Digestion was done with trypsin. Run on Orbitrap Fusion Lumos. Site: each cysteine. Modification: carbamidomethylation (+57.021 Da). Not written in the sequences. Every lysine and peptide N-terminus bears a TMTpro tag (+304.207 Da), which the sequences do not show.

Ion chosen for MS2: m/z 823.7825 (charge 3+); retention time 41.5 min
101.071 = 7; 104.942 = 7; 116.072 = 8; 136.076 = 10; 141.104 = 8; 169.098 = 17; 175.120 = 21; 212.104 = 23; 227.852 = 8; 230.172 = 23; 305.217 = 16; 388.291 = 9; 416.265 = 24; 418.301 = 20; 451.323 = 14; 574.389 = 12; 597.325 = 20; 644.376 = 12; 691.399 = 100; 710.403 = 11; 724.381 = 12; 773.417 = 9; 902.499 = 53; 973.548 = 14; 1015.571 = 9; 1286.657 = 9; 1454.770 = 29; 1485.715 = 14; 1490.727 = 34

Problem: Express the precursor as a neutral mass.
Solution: The m/z less the proton mass (1.00728), all multiplied by 3, is 2468.326 Da.

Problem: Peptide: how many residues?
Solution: It contains 20 residues.

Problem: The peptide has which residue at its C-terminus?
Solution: Arginine [R].

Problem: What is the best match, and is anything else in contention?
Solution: ITGDPNIPAGQQTVEIDLQR
Assignment confidence: firm, 99%

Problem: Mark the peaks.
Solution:
101.071 Q immonium
141.104 int PA-CO
169.098 int PA
175.120 y1
212.104 int PN
305.217 whole tag
416.265 y3
418.301 b1
644.376 y5
691.399 b4
773.417 y6
902.499 b6
973.548 y8
1015.571 b7
1454.770 y13

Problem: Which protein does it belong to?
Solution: F-box only protein 31 (Fbxo31, Q3TQF0), residues 317 to 336.

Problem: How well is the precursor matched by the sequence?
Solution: The calculated value is m/z 823.7805, and the resulting error is +2.5 ppm.

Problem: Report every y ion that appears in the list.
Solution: y1, y3, y5, y6, y8 and y13.

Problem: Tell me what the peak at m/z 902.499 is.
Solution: m/z 902.499 is due to b6, that is, the first 6 residues (ITGDPN), charge 1+.